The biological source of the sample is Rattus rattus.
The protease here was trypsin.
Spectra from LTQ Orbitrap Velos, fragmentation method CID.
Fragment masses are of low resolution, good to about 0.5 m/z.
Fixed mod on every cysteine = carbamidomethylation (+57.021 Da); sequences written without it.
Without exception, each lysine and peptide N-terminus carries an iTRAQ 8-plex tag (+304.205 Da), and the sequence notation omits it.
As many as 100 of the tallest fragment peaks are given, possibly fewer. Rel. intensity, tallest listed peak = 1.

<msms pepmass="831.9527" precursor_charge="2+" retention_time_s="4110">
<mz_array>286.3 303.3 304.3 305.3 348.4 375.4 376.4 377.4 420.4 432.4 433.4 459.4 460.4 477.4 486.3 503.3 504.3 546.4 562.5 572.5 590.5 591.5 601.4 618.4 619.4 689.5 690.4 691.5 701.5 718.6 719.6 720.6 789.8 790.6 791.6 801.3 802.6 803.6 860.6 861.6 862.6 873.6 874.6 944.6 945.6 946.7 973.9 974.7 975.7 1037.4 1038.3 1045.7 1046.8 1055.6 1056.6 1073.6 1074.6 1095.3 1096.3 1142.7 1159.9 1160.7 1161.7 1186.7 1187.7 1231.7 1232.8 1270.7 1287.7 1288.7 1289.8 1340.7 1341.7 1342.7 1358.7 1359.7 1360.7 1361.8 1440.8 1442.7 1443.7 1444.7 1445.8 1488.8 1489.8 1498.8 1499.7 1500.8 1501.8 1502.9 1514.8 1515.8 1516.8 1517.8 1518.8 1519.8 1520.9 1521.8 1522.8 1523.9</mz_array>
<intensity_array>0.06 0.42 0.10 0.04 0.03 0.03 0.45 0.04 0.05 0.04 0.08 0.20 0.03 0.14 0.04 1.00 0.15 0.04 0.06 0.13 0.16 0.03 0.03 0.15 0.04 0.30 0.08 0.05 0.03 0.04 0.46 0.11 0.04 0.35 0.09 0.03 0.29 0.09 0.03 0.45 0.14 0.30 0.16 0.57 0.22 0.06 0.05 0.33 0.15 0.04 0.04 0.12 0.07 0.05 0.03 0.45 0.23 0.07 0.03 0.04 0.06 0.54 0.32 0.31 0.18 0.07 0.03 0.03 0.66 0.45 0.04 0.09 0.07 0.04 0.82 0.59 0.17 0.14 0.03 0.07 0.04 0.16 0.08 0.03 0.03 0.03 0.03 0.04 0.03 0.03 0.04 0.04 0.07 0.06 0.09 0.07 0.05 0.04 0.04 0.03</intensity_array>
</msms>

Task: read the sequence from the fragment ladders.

The precursor at m/z 831.9527 with charge 2+ has a neutral mass of 1661.891 Da.

y ions, from the C-terminus, starting at water plus a proton (19.018):
y2 303.3: +284.3 = perhaps F + H, or H + M(+15.99), or Q + R (order unknown)
y3 432.4: +129.1 = E
y4 503.3: +70.9 = A
y5 618.4: +115.1 = D
y6 689.5: +71.1 = A
y7 802.6: +113.1 = L/I
y8 873.6: +71.0 = A
y9 944.6: +71.0 = A
y10 1073.6: +129.0 = E
y11 1186.7: +113.1 = L/I
y12 1287.7: +101.0 = T
Interval from the last y ion to the full peptide (MH+): 375.2 = A with the terminal +304.21

The b-ion series, read from the N-terminus, with a start of 1.007 (one proton):
b1 376.4: +375.4 = A with the terminal +304.21
b2 477.4: +101.0 = T
b3 590.5: +113.1 = L/I
b4 719.6: +129.1 = E
b5 790.6: +71.0 = A
b6 861.6: +71.0 = A
b7 974.7: +113.1 = L/I
b8 1045.7: +71.0 = A
b9 1160.7: +115.0 = D
b10 1231.7: +71.0 = A
b12 1488.8: +257.1 = perhaps A + W, or C(+57.02) + P, or E + Q, or R + T (order unknown)
Last b ion to MH+ minus water: 156.1 = R

b 1488.8 plus y 303.3 differs from the neutral mass plus two protons by 128.2 = Q

Peptide: ATLEAAIADAEQR | calculated mass: 1661.889 Da. The ladders do not distinguish L from I.

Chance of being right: 99%
Annotated peaks: 303.3 is y(2), 432.4 is y(3), 503.3 is y(4), 618.4 is y(5), 689.5 is y(6), 802.6 is y(7), 873.6 is y(8), 944.6 is y(9), 1073.6 is y(10), 1186.7 is y(11), 1287.7 is y(12), 376.4 is b(1), 477.4 is b(2), 590.5 is b(3), 719.6 is b(4), 790.6 is b(5), 861.6 is b(6), 974.7 is b(7), 1045.7 is b(8), 1160.7 is b(9), 1231.7 is b(10), 1488.8 is b(12), 286.3 is y(2)-NH3, 486.3 is y(4)-NH3, 601.4 is y(5)-NH3, 1055.6 is y(10)-H2O, 1270.7 is y(12)-NH3, 459.4 is b(2)-H2O, 572.5 is b(3)-H2O, 701.5 is b(4)-H2O, 1142.7 is b(9)-H2O, 348.4 is a(1), 562.5 is a(3), 377.4 is b(1) M+1, 504.3 is y(4) M+1, 591.5 is b(3) M+1, 619.4 is y(5) M+1, 690.4 is y(6) M+1, 720.6 is b(4) M+1, 791.6 is b(5) M+1, 803.6 is y(7) M+1, 862.6 is b(6) M+1, 874.6 is y(8) M+1, 945.6 is y(9) M+1, 975.7 is b(7) M+1, 1046.8 is b(8) M+1, 1074.6 is y(10) M+1, 1161.7 is b(9) M+1, 1187.7 is y(11) M+1, 1232.8 is b(10) M+1, 1288.7 is y(12) M+1, 1489.8 is b(12) M+1